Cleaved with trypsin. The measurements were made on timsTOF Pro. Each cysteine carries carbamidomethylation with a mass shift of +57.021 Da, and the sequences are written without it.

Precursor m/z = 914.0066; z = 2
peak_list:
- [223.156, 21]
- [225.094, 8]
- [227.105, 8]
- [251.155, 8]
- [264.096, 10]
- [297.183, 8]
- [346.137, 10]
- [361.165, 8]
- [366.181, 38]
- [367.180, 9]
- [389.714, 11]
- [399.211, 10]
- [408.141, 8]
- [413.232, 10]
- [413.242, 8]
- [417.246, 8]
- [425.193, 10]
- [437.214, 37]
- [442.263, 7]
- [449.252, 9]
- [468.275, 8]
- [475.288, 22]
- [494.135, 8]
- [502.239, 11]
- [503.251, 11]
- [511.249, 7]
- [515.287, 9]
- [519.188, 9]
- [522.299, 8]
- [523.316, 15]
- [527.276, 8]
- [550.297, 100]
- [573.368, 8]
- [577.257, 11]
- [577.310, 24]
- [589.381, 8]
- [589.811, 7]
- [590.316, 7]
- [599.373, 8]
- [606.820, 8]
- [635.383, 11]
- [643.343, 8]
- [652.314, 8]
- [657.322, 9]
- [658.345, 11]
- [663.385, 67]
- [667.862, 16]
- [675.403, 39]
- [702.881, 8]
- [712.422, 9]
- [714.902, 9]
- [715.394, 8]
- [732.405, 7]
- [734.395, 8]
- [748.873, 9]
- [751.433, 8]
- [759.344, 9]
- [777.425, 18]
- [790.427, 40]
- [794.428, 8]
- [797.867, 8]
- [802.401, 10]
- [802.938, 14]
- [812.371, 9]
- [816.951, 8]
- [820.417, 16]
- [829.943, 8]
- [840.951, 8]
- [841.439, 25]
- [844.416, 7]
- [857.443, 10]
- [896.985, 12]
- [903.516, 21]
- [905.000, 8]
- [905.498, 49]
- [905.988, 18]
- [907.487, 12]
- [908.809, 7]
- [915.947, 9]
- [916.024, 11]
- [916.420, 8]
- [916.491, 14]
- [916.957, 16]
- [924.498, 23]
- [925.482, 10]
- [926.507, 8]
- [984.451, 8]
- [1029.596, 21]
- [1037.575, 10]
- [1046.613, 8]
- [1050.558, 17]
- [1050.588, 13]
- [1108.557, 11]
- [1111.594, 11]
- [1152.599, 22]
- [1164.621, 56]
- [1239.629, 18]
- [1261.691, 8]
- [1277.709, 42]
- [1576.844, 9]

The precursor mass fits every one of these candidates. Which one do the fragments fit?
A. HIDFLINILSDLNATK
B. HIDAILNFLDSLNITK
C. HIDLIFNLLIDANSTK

Answer B: HIDAILNFLDSLNITK. Totals of matched b and y ions: 5 for A, 19 for B and 5 for C.

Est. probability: 0.99
Ions assigned: 223.156 -> a2+, 251.155 -> b2+, 366.181 -> b3+, 413.242 -> int. IDAI, 437.214 -> b4+, 442.263 -> int. LNIT, 475.288 -> y4+, 550.297 -> b5+, 635.383 -> a6+, 663.385 -> b6+, 667.862 -> b12-H2O++, 675.403 -> y6+, 777.425 -> b7+, 790.427 -> y7+, 840.951 -> b15++, 903.516 -> y8+, 905.000 -> precursor-H2O++, 905.498 -> precursor-NH3++, 924.498 -> b8+, 1037.575 -> b9+, 1050.588 -> y9+, 1152.599 -> b10+, 1164.621 -> y10+, 1239.629 -> b11+, 1277.709 -> y11+, 1576.844 -> y14+